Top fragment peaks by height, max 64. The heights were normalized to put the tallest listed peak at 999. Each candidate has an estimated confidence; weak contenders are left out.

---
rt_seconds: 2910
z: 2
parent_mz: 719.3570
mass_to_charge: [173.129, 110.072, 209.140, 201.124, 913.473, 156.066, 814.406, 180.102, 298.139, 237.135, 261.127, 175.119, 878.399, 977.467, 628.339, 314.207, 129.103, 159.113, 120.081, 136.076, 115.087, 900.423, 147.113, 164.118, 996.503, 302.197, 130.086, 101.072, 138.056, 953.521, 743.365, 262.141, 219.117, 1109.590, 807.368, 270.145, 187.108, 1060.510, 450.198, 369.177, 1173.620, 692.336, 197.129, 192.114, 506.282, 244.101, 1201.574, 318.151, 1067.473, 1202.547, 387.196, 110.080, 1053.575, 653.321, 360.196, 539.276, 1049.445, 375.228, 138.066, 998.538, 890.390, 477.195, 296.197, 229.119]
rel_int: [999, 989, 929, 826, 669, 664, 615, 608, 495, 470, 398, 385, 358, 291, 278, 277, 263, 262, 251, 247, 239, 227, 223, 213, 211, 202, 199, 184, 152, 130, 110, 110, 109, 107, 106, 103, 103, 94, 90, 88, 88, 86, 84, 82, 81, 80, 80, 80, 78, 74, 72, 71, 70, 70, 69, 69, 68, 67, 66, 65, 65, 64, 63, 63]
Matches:
#1 HVSSQFVDYLDK: 75%
Peak identities:
- imm Q, 101.072
- imm H, 110.072
- imm F, 120.081
- y1-H2O, 129.103
- y1-NH3, 130.086
- imm Y, 136.076
- y1, 147.113
- a2, 209.140
- b2, 237.135
- y2, 262.141
- y3, 375.228
- internal-SSQF, 450.198
- y5, 653.321
- b8, 900.423
- y10, 1201.574

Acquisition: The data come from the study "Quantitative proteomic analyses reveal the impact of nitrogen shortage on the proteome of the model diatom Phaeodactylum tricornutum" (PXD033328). Biological source: Phaeodactylum tricornutum. The sample: strain: Pt1 CCMP2561; material: cells; time: 7 days. Proteolysis was carried out with trypsin. How were the spectra acquired? On Q Exactive HF, using HCD.